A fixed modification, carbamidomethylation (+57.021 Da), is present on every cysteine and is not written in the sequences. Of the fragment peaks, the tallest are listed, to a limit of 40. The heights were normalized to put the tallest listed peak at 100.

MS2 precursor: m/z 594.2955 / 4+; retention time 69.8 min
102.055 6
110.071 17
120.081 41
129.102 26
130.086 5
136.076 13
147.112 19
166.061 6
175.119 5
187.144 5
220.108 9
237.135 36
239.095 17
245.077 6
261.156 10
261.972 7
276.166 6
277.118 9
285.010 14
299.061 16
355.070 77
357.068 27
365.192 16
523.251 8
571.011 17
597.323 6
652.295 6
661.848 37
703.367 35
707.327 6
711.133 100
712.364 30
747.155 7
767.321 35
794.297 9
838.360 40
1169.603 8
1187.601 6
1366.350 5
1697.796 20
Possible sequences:
1. VHQYLGRPIEETIADEDFNK, high
Molecular formula: C105H160N28O35 | Monoisotopic mass: 2373.1601 Da | Precursor mass error: -3.0 ppm | Backbone bonds with an ion: 11 of 19 | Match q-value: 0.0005 | Stretches of unproven order: V1-H2, Y4-E10, D17-F18
Identified fragments:
  120.081 imm F
  838.360 y7
  661.848 b11(2+)
  237.135 b2
  703.367 b12-H2O(2+)
  767.321 y6
  712.364 b12(2+)
  129.102 y1-H2O
  147.112 y1
  110.071 imm H
  365.192 b3
  136.076 imm Y
  261.156 y2
  523.251 y4
  245.077 internal DE
  597.323 b10(2+)
  102.055 imm E
  652.295 y5
  130.086 y1-NH3

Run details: The analysed material came from Drosophila melanogaster. Conditions of this sample: strain: w1118; material: sperm from seminal vesicles; time: 7 days old; medium: cornmeal medium. Peptides were produced with trypsin as the protease. Measured on Q Exactive.